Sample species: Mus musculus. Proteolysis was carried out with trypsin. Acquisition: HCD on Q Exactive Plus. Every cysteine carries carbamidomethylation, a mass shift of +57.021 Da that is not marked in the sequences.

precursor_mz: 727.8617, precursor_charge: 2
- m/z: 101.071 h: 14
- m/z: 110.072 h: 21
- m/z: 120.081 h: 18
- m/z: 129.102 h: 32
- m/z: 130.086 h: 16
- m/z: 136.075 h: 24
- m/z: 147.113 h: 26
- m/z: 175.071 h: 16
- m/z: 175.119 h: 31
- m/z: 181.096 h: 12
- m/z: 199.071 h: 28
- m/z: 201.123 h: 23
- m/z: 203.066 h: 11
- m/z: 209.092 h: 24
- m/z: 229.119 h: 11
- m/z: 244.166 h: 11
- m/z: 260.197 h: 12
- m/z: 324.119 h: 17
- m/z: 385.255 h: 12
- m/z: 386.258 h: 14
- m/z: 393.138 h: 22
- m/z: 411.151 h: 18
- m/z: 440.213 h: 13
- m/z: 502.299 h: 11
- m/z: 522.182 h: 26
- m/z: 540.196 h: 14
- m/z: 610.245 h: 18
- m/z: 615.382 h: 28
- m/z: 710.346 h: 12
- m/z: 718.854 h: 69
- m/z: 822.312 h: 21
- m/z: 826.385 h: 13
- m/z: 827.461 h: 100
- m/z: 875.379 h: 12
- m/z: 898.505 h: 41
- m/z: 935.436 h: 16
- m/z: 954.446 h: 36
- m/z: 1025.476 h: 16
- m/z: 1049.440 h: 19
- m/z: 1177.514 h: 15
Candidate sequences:
#1 QPDSEAPDLNQLK (99%)
Mods: none
Theoretical neutral mass: 1453.7049 Da
Mass error: +2.7 ppm
Bond coverage: 6 of 12
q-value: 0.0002
Protein match: RIKEN cDNA 2900026A02 gene (2900026A02Rik, A0A1D5RLN6)
Measured neutral mass: 1453.709 Da
Order taken from the database: Q1-E5, P7-D8, N10-Q11
Explained peaks:
mz,ion
101.07,a1
129.10,y1-18
130.09,y1-17
147.11,y1
175.07,int. DS-28
201.12,int. DL-28
203.07,int. DS
209.09,b2-17
229.12,int. DL
260.20,y2
324.12,b3-17
411.15,b4-17
440.21,int. PDLN
502.30,y4
540.20,b5-17
610.25,b6-18
615.38,y5
718.85,precursor-18(2+)
827.46,y7
898.51,y8
1177.51,b11-18